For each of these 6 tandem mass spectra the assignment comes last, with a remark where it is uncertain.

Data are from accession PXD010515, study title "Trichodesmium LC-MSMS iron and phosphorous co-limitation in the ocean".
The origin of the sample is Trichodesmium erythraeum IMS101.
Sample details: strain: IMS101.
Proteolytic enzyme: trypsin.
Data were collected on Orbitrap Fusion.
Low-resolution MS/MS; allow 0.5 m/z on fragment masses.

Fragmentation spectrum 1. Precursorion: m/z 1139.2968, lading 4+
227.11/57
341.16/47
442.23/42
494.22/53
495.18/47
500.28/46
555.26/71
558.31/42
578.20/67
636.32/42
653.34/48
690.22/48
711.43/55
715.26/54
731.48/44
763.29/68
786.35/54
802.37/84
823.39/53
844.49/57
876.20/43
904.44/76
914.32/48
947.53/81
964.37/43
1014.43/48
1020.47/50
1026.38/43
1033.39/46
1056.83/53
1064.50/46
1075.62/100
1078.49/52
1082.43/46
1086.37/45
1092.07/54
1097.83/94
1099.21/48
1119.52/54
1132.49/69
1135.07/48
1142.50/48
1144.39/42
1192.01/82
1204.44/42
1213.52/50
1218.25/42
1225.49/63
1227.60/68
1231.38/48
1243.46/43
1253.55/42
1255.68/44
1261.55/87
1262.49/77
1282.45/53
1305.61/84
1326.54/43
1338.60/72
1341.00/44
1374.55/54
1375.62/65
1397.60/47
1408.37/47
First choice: unidentified
Neutral mass: 4553.158 Da

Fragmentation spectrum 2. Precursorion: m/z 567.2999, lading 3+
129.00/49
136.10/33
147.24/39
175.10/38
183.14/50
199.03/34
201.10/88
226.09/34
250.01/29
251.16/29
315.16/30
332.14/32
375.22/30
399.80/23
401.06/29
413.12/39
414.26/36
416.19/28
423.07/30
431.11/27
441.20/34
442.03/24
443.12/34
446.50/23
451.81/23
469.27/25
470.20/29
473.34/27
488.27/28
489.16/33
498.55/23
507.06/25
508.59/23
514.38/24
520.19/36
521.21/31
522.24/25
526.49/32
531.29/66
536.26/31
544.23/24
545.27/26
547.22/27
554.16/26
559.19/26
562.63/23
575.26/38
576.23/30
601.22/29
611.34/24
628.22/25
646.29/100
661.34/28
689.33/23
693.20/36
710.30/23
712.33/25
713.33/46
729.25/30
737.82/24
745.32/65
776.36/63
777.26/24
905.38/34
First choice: ILKDQDLEVDAQGQK
Probability: 99%
Calculated mass: 1698.8788 Da
Neutral mass: 1698.878 Da
Residues the ladder does not order: K3-D4, Q5-E8, A11-Q12, G13-Q14
Annotated peaks:
* 147.24 = y1
* 332.14 = y3
* 469.27 = b8-H2O++
* 470.20 = b4
* 531.29 = y5
* 646.29 = y6
* 713.33 = b6 or b13++
* 737.82 = y13++
* 745.32 = y7

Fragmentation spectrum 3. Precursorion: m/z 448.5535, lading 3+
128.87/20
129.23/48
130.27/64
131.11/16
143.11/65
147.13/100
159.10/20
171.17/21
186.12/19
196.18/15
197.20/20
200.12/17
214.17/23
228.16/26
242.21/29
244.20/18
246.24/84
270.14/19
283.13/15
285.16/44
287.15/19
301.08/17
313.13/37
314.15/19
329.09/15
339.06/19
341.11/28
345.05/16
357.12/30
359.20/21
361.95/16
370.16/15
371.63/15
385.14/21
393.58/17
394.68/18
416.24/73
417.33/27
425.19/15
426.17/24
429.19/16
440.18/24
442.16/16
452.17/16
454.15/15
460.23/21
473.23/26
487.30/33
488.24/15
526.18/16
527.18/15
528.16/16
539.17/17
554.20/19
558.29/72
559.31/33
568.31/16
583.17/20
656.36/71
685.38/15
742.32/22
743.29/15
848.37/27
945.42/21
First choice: none found
Neutral mass: 1342.639 Da

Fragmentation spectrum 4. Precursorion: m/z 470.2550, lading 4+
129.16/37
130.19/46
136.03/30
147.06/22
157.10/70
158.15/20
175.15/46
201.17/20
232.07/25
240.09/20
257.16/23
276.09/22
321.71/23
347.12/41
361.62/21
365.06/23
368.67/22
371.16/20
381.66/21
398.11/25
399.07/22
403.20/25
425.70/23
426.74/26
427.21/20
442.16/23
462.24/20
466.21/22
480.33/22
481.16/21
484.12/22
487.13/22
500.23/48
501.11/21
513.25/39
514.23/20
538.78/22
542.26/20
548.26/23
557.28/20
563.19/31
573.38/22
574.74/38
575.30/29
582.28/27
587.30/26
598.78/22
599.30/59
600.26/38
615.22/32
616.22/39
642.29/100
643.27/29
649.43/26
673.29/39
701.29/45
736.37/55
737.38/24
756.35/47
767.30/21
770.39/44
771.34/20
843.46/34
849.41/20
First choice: QKYPDVAVQLHVHSTR
Probability: 99%
Calculated mass: 1876.9908 Da
Neutral mass: 1876.991 Da
Residues the ladder does not order: Q1-K2, P4-V6, V8-Q9, H13-S14
Annotated peaks:
* 129.16 = b2++
* 136.03 = immonium Y
* 157.10 = y1-H2O
* 175.15 = y1
* 240.09 = b2-NH3
* 257.16 = b2
* 276.09 = y2
* 403.20 = b3-NH3
* 487.13 = y13+++
* 500.23 = y4
* 501.11 = y4 13C
* 538.78 = y9++
* 574.74 = y10++
* 582.28 = y5-NH3
* 599.30 = y5
* 736.37 = y6
* 737.38 = y6 13C
* 849.41 = y7

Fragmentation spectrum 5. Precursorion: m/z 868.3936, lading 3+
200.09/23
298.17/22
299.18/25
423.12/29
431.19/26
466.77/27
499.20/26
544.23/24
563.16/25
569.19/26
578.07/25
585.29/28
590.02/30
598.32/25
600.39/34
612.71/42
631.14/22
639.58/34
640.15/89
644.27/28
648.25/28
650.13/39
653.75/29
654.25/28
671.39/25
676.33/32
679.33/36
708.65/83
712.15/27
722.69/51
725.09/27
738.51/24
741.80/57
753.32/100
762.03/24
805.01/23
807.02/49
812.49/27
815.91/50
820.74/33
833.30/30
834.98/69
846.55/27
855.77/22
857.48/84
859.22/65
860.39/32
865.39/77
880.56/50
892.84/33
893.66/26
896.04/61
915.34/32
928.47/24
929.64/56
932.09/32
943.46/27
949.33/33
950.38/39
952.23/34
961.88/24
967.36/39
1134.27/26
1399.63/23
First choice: not identified
Neutral mass: 2602.159 Da

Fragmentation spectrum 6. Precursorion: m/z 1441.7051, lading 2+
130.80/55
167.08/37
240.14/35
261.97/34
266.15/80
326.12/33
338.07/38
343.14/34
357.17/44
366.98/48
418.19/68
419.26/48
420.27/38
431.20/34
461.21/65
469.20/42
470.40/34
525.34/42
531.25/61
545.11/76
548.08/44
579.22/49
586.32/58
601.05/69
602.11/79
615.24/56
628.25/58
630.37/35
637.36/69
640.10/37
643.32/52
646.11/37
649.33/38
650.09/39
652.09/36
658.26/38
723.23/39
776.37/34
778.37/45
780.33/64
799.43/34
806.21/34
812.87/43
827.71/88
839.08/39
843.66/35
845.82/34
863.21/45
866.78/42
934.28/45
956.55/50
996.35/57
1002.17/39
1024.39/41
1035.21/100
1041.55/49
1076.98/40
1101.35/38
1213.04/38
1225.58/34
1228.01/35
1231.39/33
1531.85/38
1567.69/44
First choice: no reliable match
Neutral mass: 2881.396 Da